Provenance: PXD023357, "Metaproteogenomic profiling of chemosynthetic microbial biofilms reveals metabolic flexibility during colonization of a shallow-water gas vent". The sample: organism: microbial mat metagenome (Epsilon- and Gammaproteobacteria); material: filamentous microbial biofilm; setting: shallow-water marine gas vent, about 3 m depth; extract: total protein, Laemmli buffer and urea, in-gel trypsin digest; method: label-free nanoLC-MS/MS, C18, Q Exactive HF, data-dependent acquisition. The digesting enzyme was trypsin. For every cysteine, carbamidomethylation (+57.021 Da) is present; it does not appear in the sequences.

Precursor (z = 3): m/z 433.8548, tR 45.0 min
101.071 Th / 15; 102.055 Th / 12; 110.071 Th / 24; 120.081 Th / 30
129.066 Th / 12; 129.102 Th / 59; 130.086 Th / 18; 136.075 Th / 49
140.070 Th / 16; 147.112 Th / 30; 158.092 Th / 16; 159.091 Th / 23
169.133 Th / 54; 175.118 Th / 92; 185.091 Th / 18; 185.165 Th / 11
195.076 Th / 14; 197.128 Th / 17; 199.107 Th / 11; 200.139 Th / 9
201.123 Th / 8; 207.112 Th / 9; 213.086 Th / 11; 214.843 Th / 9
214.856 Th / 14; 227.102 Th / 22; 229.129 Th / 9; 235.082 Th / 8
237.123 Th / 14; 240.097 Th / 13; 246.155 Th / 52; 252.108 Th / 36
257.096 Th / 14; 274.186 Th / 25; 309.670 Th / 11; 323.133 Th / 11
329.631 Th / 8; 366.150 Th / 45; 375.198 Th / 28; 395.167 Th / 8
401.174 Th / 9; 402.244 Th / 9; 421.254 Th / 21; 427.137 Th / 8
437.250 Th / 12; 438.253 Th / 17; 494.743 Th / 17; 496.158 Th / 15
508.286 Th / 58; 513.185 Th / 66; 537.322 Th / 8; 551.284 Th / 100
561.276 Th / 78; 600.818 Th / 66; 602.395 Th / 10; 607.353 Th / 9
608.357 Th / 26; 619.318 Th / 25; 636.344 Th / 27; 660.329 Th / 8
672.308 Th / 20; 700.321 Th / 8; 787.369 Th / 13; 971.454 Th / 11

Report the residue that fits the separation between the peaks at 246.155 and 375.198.
Gap 129.043: glutamate (E), residue mass 129.043.

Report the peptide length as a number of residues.
A total of 10 residues.

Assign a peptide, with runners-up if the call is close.
NHNM(+15.99)PEWEAR
ID confidence: 99%
Lower-ranked matches: none in contention

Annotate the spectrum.
102.055,immonium E
110.071,immonium H
158.092,y1-NH3+
159.091,immonium W
175.118,y1+
229.129,y2-NH3+
235.082,b2-NH3+
246.155,y2+
252.108,b2+
257.096,b4++
366.150,b3+
375.198,y3+
496.158,b4-NH3+
513.185,b4+
561.276,y4+
672.308,y5-H2O+
787.369,y6+

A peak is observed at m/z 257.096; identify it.
m/z 257.096: b4++, the first 4 residues (NHNM), charge 2+.

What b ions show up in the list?
b2, b3 and b4.

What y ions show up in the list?
y1, y2, y3, y4 and y6.